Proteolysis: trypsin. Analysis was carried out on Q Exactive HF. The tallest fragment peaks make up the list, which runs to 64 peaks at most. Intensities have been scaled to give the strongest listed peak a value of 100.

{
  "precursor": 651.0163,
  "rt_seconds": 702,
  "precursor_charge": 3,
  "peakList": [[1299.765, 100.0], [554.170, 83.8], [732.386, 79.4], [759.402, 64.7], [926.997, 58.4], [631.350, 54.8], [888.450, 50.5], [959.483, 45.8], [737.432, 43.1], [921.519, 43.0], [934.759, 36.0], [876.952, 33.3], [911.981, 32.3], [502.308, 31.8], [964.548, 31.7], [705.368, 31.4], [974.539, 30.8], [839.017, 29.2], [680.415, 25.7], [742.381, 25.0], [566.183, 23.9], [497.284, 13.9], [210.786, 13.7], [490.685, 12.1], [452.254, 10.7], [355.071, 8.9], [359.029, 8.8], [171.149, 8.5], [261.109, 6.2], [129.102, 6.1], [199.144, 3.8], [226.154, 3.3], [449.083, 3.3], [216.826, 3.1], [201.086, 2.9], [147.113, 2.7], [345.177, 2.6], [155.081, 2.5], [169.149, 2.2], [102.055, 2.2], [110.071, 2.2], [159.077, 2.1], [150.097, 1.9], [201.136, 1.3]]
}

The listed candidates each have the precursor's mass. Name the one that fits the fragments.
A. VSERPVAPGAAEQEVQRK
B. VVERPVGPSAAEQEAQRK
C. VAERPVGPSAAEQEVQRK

The answer is B. b and y ions matched: 1 for A, 11 for B and 1 for C.

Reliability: confident
Matched peaks: E immonium = 102.06 | y1-H2O = 129.10 | y1 = 147.11 | int(GP) = 155.08 | int(SA) = 159.08 | a2 = 171.15 | b2 = 199.14 | int(AE) = 201.09 | b9-H2O 2+ = 452.25 | y4 = 502.31 | y5 = 631.35 | b6 = 680.42 | b7 = 737.43 | y6-NH3 = 742.38 | y6 = 759.40 | y16 2+ = 876.95 | y7 = 888.45 | b9 = 921.52 | y8 = 959.48 | b10-H2O = 974.54